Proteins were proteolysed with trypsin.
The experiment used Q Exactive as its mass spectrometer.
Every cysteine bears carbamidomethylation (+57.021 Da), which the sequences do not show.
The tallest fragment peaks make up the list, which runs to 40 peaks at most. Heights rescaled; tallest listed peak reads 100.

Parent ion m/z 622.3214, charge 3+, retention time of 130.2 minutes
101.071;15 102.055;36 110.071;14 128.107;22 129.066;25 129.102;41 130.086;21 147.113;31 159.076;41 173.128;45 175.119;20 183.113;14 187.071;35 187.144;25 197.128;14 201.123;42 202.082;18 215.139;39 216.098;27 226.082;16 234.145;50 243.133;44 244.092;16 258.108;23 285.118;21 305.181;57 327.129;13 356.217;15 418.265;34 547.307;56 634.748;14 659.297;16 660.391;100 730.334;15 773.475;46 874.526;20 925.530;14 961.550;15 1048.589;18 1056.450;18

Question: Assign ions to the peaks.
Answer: 147.113 y1, 234.145 y2, 305.181 y3, 418.265 y4, 547.307 y5, 660.391 y6, 773.475 y7, 874.526 y8, 961.550 y9, 1048.589 y10, 201.123 b2, 659.297 b7, 730.334 b8, 129.102 y1-H2O, 130.086 y1-NH3, 183.113 b2-H2O, 173.128 a2, 101.071 AG-CO internal, 129.066 AG internal, 159.076 SA internal, 187.071 GE internal, 187.144 TI-CO internal, 197.128 TI-H2O internal, 202.082 NS internal, 215.139 TI internal, 216.098 TN internal, 243.133 LE internal, 258.108 AGE internal, 356.217 ILE internal, 102.055 immonium E

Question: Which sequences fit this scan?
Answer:
- VTNSAGEASSSTILEIASK (prob. 99%)

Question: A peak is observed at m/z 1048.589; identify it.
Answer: Ion y10 is the peak at m/z 1048.589: the last 10 residues (SSTILEIASK), charge 1+.